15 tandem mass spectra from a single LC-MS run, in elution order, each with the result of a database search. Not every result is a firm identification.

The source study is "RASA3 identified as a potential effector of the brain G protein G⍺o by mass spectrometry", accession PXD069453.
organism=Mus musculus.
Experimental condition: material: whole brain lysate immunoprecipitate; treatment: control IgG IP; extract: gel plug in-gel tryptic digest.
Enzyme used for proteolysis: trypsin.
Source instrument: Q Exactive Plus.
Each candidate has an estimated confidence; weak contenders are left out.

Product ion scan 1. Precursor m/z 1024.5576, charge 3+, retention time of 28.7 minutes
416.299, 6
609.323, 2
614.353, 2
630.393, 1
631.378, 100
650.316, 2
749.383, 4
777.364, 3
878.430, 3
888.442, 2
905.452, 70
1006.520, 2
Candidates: no reliable match

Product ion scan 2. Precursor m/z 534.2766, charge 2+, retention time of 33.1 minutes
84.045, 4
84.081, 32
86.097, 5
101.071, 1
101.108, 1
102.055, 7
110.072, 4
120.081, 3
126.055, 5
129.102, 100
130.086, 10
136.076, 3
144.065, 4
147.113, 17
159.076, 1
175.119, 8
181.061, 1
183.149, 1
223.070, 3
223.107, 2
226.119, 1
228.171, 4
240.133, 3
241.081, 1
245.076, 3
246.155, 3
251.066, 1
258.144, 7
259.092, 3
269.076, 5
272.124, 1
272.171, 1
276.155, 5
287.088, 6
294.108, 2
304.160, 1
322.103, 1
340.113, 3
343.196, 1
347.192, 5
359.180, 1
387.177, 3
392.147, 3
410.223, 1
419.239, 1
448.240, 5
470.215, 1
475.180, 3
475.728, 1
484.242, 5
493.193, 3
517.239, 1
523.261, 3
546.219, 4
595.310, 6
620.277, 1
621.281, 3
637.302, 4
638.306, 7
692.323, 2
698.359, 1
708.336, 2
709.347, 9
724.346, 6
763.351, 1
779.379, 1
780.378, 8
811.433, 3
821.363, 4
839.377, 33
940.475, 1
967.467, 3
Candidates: unknown

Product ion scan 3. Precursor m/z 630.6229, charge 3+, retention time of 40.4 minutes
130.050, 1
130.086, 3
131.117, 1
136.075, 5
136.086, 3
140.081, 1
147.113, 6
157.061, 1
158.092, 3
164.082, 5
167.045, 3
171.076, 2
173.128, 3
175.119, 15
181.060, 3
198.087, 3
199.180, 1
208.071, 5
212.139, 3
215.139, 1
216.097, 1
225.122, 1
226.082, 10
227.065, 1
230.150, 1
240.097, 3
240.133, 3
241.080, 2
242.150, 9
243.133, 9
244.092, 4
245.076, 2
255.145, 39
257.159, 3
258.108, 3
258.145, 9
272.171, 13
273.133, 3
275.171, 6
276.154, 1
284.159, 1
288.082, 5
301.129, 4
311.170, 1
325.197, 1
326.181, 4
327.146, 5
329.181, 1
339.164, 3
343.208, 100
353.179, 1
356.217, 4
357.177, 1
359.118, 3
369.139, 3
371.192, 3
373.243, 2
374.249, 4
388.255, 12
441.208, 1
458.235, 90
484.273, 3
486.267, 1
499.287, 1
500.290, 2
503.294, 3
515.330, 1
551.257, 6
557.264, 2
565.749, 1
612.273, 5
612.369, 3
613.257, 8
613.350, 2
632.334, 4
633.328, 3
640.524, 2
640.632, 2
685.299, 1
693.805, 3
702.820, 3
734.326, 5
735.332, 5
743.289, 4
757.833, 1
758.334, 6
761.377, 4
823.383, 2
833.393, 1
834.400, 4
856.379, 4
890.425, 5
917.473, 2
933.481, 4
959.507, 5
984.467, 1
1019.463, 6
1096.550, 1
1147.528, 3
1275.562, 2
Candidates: unknown

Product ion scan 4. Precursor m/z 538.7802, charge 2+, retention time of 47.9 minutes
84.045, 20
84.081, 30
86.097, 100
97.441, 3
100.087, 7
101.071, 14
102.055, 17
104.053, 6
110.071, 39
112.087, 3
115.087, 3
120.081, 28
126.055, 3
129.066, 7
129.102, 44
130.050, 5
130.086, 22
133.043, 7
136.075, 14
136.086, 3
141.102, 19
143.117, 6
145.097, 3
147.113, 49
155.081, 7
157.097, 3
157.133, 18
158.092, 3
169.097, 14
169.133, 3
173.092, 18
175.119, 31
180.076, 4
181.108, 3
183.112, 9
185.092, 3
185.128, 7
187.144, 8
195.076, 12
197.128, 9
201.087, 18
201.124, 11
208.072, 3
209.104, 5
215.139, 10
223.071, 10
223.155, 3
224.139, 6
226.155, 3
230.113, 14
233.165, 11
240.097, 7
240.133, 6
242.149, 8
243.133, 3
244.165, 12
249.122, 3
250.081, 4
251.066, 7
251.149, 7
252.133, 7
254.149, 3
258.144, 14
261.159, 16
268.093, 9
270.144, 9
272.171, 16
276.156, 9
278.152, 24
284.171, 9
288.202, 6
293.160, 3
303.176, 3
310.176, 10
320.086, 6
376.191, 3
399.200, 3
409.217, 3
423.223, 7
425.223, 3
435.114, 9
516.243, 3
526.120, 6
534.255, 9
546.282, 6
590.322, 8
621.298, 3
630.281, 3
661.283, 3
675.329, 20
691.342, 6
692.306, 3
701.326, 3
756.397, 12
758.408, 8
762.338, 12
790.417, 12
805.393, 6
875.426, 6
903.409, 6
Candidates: unassigned

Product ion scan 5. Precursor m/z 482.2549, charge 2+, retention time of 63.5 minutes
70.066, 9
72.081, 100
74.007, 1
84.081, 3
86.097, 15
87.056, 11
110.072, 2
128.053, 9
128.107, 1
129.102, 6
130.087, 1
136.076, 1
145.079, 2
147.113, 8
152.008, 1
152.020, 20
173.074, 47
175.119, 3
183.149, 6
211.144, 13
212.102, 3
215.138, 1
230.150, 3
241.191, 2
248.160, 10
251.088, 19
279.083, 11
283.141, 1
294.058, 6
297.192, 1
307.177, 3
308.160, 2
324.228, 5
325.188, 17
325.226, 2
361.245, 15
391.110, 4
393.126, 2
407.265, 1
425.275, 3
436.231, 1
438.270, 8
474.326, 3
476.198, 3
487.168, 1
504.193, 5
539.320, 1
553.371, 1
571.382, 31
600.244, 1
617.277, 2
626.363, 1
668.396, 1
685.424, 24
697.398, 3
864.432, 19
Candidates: unidentified

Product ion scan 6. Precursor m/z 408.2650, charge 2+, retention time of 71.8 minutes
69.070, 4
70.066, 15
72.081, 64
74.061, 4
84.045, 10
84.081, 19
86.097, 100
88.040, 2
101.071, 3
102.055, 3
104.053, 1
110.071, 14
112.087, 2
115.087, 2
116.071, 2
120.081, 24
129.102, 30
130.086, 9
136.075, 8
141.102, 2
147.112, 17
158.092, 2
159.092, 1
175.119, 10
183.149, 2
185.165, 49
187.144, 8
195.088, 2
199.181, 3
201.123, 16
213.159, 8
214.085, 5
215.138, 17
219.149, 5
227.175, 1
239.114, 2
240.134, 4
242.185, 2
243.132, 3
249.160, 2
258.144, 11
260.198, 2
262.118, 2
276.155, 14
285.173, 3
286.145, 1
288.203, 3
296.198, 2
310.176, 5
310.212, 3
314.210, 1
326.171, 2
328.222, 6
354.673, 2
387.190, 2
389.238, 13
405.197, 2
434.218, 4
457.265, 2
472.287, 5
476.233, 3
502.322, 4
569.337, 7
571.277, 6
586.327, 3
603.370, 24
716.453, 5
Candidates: {"VITLIEK": "leaning, 80%", "VLTLIEK": "doubtful, 10%"}
These differ only by I and L, which have the same mass.
Ion assignments for the first candidate:
147.112,y1 +K
276.155,y2 +E
389.238,y3 +I
502.322,y4 +L
603.370,y5 +T
716.453,y6 +I
213.159,b2 +VI
314.210,b3 +T
129.102,y1-H2O
130.086,y1-NH3
258.144,y2-H2O
296.198,b3-H2O
185.165,a2
187.144,int. IT-CO
199.181,int. LI-CO
215.138,int. IT
227.175,int. LI
243.132,int. IE
310.212,int. ITL-H2O
328.222,int. ITL
457.265,int. TLIE
72.081,imm. V
74.061,imm. T
84.045,imm. E-H2O
84.081,imm. K-NH3
86.097,imm. L/I
102.055,imm. E

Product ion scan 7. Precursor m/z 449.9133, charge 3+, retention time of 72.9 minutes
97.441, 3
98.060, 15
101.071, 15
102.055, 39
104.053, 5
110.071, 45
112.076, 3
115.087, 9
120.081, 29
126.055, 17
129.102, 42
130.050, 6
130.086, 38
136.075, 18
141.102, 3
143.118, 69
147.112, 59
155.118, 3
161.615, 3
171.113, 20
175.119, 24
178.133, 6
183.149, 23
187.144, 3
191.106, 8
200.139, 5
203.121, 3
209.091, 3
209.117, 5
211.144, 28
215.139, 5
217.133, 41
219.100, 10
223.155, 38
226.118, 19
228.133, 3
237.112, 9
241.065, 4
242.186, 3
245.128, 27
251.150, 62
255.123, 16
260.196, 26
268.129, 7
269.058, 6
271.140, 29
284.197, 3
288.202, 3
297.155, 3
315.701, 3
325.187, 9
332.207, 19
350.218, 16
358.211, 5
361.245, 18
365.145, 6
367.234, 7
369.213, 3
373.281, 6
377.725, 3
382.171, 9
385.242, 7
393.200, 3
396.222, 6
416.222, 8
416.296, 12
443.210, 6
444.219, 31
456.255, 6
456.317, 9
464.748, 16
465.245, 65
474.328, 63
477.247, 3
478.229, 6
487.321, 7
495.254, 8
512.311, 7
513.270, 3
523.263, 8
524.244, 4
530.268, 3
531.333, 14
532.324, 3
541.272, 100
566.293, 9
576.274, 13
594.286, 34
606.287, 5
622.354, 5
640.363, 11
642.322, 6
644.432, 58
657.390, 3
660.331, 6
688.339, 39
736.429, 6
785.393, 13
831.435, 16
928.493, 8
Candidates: unknown

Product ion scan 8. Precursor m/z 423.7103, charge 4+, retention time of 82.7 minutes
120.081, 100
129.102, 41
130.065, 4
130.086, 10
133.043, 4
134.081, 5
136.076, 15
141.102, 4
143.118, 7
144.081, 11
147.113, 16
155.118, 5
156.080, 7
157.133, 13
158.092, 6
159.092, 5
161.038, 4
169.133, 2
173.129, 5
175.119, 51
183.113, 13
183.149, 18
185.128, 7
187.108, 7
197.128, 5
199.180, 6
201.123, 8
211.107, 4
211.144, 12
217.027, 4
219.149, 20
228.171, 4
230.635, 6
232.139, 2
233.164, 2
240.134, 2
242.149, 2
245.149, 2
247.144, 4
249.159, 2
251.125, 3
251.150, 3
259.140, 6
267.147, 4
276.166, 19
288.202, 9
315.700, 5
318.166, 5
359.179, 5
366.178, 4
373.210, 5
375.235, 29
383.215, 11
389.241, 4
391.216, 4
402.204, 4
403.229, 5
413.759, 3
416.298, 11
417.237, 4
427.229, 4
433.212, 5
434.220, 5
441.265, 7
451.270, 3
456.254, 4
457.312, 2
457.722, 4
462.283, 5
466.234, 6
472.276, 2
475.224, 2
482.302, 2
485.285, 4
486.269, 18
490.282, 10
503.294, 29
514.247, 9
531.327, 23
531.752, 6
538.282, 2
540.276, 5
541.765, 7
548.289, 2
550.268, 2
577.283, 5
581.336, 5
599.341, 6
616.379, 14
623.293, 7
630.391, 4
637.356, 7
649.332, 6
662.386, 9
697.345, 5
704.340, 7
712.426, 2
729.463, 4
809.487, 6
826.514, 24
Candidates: unidentified

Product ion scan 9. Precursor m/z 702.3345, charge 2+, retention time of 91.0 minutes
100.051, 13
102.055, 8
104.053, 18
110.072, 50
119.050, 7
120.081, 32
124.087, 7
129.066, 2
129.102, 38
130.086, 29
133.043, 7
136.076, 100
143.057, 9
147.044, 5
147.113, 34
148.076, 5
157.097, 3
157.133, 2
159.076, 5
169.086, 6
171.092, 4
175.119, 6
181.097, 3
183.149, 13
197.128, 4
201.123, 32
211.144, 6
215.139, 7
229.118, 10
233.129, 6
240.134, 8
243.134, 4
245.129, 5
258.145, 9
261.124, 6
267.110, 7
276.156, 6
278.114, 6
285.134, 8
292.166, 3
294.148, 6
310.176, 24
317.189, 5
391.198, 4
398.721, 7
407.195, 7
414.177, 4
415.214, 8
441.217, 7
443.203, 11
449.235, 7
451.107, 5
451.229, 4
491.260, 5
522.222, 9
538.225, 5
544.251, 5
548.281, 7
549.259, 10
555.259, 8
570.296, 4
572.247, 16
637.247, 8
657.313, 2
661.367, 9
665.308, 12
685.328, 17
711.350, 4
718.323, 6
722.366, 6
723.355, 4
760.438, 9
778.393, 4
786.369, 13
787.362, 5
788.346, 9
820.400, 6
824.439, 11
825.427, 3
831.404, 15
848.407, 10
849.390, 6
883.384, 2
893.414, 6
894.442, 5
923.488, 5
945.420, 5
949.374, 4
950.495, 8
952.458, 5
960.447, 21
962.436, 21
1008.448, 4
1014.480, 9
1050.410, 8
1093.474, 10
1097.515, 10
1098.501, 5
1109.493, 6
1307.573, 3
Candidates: not identified

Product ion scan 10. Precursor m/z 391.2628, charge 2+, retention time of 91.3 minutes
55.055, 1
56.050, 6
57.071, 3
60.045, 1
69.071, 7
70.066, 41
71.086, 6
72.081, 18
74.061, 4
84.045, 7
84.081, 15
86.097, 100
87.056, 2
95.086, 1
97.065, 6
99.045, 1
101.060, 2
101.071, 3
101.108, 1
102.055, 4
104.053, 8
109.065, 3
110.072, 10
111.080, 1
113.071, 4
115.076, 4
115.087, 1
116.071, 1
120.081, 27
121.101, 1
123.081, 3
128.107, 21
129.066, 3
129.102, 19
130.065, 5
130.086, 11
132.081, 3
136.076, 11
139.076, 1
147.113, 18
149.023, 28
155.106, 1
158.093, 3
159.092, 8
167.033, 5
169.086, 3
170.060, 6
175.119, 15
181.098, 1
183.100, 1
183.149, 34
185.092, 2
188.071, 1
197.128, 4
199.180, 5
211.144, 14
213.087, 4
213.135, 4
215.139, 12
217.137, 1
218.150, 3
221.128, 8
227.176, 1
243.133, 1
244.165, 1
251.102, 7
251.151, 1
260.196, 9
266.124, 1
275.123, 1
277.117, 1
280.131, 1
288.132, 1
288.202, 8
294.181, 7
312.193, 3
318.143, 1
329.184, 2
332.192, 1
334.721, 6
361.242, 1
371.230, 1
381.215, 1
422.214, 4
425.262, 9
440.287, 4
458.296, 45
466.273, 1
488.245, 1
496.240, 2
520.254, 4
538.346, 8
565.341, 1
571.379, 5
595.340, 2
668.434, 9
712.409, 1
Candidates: {"IPIPTLK": "fairly confident, 90%"}
Intensity explained: 51%
Order taken from the database: none
Ion assignments:
147.113,y1 +K
260.196,y2 +L
361.242,y3 +T
458.296,y4 +P
571.379,y5 +I
668.434,y6 +P
334.721,y6^2+
211.144,b2 +IP
129.102,y1-H2O
130.086,y1-NH3
440.287,y4-H2O
183.149,a2
197.128,int. TL-H2O
215.139,int. TL
294.181,int. IPT-H2O
312.193,int. IPT
70.066,imm. P
74.061,imm. T
84.081,imm. K-NH3
86.097,imm. L/I
101.108,imm. K

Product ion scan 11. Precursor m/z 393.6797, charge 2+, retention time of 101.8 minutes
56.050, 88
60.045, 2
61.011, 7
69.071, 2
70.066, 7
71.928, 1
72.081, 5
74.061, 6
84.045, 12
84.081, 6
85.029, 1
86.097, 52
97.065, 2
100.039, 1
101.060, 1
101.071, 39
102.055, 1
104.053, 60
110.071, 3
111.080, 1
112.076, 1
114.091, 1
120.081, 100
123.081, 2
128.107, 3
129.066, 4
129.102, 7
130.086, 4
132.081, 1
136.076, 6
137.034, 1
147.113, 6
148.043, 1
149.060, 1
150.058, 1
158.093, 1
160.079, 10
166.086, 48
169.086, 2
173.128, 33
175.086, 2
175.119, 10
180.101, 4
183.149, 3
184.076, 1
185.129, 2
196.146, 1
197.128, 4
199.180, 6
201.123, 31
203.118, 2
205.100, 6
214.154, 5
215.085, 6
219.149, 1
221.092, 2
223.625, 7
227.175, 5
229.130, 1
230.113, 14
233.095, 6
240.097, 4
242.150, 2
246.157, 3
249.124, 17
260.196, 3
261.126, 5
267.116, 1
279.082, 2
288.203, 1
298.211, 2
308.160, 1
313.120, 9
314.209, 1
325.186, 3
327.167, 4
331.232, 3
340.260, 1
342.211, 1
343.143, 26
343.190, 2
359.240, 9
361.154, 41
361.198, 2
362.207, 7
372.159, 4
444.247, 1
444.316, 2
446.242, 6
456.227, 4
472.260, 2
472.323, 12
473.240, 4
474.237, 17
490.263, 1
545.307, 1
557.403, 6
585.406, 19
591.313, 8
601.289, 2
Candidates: unassigned

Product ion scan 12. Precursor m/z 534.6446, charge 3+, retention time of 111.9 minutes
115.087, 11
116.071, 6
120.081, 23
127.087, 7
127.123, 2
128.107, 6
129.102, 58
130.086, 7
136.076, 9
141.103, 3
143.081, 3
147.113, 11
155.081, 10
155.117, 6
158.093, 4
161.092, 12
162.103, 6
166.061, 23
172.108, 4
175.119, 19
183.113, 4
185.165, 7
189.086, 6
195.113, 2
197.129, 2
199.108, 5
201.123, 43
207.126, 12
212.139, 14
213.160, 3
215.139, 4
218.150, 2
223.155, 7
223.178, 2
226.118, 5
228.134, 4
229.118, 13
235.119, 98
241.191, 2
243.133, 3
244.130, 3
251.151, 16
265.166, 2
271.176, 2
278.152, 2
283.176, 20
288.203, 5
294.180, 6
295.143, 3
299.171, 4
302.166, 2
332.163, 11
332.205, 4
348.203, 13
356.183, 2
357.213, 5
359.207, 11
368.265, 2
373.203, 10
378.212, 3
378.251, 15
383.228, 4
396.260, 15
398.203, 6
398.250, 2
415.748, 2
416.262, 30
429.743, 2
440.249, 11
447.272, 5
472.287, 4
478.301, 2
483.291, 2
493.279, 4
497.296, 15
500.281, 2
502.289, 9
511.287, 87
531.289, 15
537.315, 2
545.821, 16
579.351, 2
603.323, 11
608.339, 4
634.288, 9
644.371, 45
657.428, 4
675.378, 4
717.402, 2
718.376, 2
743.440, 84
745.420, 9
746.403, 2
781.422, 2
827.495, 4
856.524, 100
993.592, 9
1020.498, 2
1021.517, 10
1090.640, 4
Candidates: none found

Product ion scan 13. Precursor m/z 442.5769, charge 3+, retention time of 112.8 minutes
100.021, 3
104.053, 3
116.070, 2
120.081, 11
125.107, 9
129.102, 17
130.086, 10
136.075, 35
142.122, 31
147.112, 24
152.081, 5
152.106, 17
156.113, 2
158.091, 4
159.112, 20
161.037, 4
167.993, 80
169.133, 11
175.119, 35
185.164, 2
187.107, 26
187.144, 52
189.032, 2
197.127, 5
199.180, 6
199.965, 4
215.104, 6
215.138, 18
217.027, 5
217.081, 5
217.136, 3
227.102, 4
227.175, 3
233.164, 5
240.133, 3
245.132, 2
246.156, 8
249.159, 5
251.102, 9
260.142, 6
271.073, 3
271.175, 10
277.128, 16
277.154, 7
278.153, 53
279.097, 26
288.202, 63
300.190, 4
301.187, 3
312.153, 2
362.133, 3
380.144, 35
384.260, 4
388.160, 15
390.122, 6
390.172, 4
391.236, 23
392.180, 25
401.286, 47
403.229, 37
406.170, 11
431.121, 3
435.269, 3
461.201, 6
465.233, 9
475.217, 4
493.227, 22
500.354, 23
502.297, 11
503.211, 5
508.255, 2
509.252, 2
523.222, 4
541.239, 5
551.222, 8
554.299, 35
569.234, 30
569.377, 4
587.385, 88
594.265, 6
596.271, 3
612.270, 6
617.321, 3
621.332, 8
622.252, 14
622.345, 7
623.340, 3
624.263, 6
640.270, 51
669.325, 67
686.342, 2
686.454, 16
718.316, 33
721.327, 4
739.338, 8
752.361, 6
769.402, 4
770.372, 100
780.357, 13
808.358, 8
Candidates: no peptide assigned

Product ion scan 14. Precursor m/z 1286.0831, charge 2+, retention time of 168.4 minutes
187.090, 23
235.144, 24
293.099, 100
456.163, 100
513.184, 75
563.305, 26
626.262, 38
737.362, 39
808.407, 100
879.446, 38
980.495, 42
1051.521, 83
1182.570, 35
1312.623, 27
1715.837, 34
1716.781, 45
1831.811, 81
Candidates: no reliable match

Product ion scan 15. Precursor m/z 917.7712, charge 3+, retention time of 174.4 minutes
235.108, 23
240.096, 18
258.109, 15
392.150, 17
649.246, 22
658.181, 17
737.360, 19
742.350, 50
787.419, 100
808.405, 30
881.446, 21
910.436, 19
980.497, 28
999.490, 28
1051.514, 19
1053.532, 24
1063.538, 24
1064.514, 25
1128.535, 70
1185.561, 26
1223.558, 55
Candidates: unassigned